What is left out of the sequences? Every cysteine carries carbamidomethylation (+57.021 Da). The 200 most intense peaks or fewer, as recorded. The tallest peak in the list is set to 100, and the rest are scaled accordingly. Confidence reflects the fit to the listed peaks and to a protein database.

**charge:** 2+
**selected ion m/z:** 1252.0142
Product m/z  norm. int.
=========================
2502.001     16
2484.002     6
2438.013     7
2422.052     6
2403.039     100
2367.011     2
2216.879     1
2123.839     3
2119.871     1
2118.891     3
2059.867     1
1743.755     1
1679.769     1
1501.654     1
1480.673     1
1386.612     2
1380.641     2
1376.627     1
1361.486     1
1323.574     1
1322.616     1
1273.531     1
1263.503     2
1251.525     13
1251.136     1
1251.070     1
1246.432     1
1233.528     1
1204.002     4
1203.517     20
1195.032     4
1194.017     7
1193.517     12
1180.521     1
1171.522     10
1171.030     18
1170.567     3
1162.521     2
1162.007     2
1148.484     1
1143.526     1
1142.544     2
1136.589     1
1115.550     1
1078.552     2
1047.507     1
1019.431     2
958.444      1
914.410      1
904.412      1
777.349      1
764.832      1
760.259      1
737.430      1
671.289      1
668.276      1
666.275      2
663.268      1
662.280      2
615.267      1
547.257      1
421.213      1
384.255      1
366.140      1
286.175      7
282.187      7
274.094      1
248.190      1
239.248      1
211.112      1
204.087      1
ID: R[Label:13C(6)]EEGS[Phospho]DIEDEDM[Oxidation]EELLNDTR[Label:13C(6)]
Confidence: probable
Close rivals: none found
Modified residues: a heavy SILAC label on R1, phosphorylation on S5, oxidation on M12 and a heavy SILAC label on R20 | Chemical formula: C82[13C]12H152N27O48PS | Intensity explained: 9% | Species: Homo sapiens | Neutral mass: 2502.014 Da | Residues the ladder does not order: R1-E3, G4-D6, I7-D9, E10-D11, M12-E14, L15-D18, T19-R20
Peak identities: y2 282.187, b3 421.213, b5-H3PO4 547.257, b6-H3PO4 662.280, y6 737.430, b6 760.259, b8-H3PO4 904.412, b9-H3PO4 1019.431, y9-CH4SO 1078.552, y9 1142.544, b10-H3PO4 1148.484, b11-H3PO4 1263.503, y11-CH4SO 1322.616, b11 1361.486, y11 1386.612, y14-CH4SO 1679.769, y14 1743.755

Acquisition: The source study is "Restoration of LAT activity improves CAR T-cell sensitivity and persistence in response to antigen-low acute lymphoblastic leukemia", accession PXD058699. The sample comes from Homo sapiens. Proteins were proteolysed with trypsin. MS used: Q Exactive HF-X. Fragment peaks have been charge-reduced to 1+ wherever their charge could be determined.